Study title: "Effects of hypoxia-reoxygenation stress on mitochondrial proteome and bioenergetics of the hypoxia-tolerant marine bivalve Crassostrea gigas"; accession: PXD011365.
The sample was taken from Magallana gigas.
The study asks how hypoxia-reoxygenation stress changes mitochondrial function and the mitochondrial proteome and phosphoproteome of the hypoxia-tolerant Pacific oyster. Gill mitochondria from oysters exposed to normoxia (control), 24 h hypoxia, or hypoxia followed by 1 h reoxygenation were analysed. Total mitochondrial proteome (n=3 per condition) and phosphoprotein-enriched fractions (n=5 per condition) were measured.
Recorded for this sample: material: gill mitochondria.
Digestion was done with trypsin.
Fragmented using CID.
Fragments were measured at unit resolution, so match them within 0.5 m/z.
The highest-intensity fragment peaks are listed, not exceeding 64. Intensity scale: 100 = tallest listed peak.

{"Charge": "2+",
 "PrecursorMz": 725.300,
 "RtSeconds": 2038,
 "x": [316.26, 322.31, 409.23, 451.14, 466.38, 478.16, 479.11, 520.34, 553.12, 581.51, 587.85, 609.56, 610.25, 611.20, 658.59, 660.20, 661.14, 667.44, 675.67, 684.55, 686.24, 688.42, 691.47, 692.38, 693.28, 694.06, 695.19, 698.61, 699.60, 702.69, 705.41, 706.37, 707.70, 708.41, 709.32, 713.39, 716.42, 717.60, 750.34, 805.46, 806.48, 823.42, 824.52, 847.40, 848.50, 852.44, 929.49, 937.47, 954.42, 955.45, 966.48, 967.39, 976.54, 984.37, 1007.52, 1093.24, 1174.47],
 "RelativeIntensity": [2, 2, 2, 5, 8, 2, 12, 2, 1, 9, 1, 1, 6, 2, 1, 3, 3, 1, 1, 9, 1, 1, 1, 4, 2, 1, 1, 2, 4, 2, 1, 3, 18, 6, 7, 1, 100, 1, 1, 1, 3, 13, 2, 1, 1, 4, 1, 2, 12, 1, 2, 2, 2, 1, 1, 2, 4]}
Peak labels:
- 322.31: y2
- 466.38: y4
- 581.51: y5
- 709.32: y6
- 823.42: y7
- 954.42: y8
- 1174.47: y10
- 692.38: y6-NH3
- 806.48: y7-NH3
- 937.47: y8-NH3
- 316.26: b3-NH3
- 479.11: b4-NH3
- 610.25: b5-NH3
- 852.44: b7-NH3
- 716.42: precursor-H2O^2
- 611.20: b5-NH3 13C
- 693.28: y6-NH3 13C
- 824.52: y7 13C
- 955.45: y8 13C
Best hit: QM[+15.9949]GYMNQDGSFR - confident
Chemical formula: C59H88N18O21S2
Measured neutral mass: 1448.585 Da
Order taken from the database: Q1-M2, G3-Y4, G9-S10, F11-R12